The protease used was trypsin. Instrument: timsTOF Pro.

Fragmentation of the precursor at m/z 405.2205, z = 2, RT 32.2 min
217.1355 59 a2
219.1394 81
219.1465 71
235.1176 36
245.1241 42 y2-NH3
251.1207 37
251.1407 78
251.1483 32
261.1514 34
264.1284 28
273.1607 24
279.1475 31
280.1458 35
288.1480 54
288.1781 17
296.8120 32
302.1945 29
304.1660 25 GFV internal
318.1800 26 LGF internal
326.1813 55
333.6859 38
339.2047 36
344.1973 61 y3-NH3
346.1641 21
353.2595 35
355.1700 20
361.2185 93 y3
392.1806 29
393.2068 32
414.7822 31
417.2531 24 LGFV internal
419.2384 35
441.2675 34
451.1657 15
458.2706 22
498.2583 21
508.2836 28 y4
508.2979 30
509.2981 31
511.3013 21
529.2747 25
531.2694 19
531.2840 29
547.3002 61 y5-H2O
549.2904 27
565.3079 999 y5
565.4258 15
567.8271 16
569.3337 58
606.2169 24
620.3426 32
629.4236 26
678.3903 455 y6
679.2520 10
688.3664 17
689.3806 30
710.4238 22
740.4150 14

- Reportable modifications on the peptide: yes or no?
  The answer is no.

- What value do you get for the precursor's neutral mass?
  With 1.00728 as the proton mass, (m/z − 1.00728) × 2 = 808.426 Da.

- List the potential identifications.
  MLGFVSR
Chance of being right: 98%

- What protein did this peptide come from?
  TonB-dependent receptor (CCNA_02910, A0A0H3CBS1), residues 1 to 7.

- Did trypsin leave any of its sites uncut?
  No missed sites.

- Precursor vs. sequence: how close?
  Computed m/z 405.2205, giving -0.1 ppm error.

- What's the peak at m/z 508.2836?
  At m/z 508.2836: y4, corresponding to the last 4 residues (FVSR), charge 1+.